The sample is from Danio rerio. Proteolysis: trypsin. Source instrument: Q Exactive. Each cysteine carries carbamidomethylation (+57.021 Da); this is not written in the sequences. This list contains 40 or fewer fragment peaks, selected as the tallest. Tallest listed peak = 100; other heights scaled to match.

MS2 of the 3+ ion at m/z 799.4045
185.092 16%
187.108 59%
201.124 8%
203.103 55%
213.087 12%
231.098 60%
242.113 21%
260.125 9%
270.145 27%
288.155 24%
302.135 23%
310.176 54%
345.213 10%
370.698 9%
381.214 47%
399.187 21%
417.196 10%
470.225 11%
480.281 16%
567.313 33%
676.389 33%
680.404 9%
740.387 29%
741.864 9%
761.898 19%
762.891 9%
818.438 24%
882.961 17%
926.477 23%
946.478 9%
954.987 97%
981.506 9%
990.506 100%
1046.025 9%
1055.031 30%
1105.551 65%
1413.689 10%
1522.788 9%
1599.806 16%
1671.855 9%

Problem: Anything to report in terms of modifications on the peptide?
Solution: No.

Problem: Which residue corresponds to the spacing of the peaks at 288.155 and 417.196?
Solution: Taking the difference yields 129.041, in agreement with glutamate (E), residue mass 129.043.

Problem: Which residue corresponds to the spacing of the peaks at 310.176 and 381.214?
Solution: Taking the difference yields 71.038, in agreement with alanine (A), residue mass 71.037.

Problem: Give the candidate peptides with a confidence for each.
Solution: {"SVTEAGSELSNEERNLLSVAYK": 0.99}

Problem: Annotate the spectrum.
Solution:
m/z 187.108: b2
m/z 201.124: internal VT
m/z 203.103: internal TE-CO
m/z 213.087: internal TE-H2O
m/z 231.098: internal TE
m/z 270.145: b3-H2O
m/z 288.155: b3
m/z 302.135: internal TEA
m/z 310.176: y2
m/z 381.214: y3
m/z 399.187: b4-H2O
m/z 417.196: b4
m/z 470.225: b5-H2O
m/z 480.281: y4
m/z 567.313: y5
m/z 680.404: y6
m/z 761.898: y13++
m/z 818.438: y14++
m/z 882.961: y15++
m/z 926.477: y16++
m/z 946.478: y17-NH3++
m/z 954.987: y17++
m/z 981.506: y18-H2O++
m/z 990.506: y18++
m/z 1046.025: y19-H2O++
m/z 1055.031: y19++
m/z 1105.551: y20++
m/z 1522.788: y13

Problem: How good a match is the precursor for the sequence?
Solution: The computed m/z is 799.4028; the error is therefore +2.1 ppm.

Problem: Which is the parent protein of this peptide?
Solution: 14-3-3 protein theta (ywhaqb, Q803M8), residues 28 to 49.